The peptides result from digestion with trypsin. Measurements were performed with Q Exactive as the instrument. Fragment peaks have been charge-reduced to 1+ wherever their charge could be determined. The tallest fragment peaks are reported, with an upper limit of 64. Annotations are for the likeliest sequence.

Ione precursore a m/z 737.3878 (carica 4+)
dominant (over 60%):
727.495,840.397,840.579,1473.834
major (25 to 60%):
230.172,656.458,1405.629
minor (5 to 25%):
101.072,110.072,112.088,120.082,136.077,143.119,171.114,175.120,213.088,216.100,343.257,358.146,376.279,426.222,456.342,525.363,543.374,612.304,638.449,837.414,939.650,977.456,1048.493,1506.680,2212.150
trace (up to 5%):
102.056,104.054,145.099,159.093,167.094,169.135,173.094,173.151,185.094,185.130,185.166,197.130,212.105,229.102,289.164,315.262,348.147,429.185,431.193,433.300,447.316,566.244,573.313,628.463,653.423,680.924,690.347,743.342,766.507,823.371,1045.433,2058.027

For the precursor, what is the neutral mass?
From (m/z − 1.00728) × 4 we get 2945.522 Da.

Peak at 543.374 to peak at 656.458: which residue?
Between the peaks lies a gap of 113.084, matching leucine or isoleucine (L/I), for which the residue mass is 113.084.

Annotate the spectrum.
[(175.120, "y1+"), (289.164, "y2+"), (426.222, "y3+"), (612.304, "y4+"), (743.342, "y5+"), (840.397, "y6+"), (977.456, "y7+"), (1048.493, "y8+"), (1405.629, "y11+"), (1506.680, "y12+"), (343.257, "b1+"), (456.342, "b2+"), (543.374, "b3+"), (656.458, "b4+"), (727.495, "b5+"), (840.579, "b6+"), (939.650, "b7+"), (823.371, "y6-NH3+"), (525.363, "b3-H2O+"), (638.449, "b4-H2O+"), (315.262, "a1+"), (628.463, "a4+"), (143.119, "internal-VA-CO"), (145.099, "internal-AT-CO"), (171.114, "internal-VA"), (173.094, "internal-AT"), (185.130, "internal-LA"), (216.100, "internal-TN"), (229.102, "internal-PM"), (358.146, "internal-PME"), (429.185, "internal-PMEA"), (431.193, "internal-TNSQ"), (566.244, "internal-PMEAH"), (101.072, "imm Q"), (102.056, "imm E"), (104.054, "imm M"), (110.072, "imm H"), (112.088, "imm R-NH3"), (159.093, "imm W"), (230.172, "whole tag")]

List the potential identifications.
[+229.1629]-LLSLALVATNSQTPMEAHPMWHNR
Probability correct: 99%